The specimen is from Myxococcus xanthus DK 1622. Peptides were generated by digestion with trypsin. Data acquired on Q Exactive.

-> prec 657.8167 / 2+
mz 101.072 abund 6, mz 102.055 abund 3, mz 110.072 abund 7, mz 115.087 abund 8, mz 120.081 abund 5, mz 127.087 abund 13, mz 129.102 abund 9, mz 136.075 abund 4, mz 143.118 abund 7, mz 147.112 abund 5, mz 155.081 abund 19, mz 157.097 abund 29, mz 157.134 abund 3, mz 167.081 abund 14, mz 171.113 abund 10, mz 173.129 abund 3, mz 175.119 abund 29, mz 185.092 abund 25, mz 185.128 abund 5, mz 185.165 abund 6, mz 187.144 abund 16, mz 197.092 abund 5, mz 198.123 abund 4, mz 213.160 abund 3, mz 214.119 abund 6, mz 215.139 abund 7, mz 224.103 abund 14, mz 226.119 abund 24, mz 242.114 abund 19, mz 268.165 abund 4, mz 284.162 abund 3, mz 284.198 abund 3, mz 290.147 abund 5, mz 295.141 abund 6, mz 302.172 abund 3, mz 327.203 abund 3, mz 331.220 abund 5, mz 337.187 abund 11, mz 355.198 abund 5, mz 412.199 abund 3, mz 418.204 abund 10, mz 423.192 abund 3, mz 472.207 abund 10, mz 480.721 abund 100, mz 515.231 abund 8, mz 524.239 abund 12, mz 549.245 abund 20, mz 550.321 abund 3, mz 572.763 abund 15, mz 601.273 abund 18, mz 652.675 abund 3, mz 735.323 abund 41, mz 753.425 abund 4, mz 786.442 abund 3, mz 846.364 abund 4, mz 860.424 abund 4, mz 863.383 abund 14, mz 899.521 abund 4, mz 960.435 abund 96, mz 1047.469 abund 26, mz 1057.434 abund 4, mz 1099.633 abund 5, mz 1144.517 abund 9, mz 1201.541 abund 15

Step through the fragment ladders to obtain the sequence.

At charge 2+, a precursor m/z of 657.8167 gives a neutral mass of 1313.619 Da.

y ladder, read from the C-terminal end, beginning with water plus a proton (19.018):
y1 175.119: +156.101 = R
y2 290.147: +115.028 = D
y3 418.204: +128.057 = Q
y4 549.245: +131.041 = M
y5 735.323: +186.078 = W
y6 863.383: +128.060 = Q
y7 960.435: +97.052 = P
y8 1047.469: +87.034 = S
y9 1144.517: +97.048 = P
y10 1201.541: +57.024 = G
From the last y ion to the whole peptide (MH+): 113.09 = L/I

b ions, from the N-terminus, starting at a proton (1.007):
b2 171.113: +170.106 = maybe A + V, or G + L/I; order not shown
b3 268.165: +97.052 = P
b4 355.198: +87.033 = S

Answer: the peptide is IGPSPQWMQDR, with calculated mass 1313.619 Da. The masses do not tell L from I, so that choice is not read from the ladders.

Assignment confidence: 99%
Identified fragments: 480.721 is y7(2+); 960.435 is y7; 735.323 is y5; 157.097 is PS-CO internal; 175.119 is y1; 1047.469 is y8; 185.092 is PS internal; 226.119 is PQ internal; 549.245 is y4; 242.114 is GPS internal; 155.081 is GP internal; 601.273 is y10(2+); 572.763 is y9(2+); 1201.541 is y10; 863.383 is y6; 167.081 is PS-H2O internal; 224.103 is GPS-H2O internal; 127.087 is GP-CO internal; 524.239 is y8(2+); 337.187 is b4-H2O; 418.204 is y3; 472.207 is y7-NH3(2+); 171.113 is b2; 1144.517 is y9; 515.231 is y8-H2O(2+); 143.118 is a2; 101.072 is imm(Q); 290.147 is y2; 355.198 is b4; 846.364 is y6-NH3; 198.123 is PQ-CO internal; 268.165 is b3; 412.199 is PQW internal; 423.192 is y6-H2O(2+); 327.203 is a4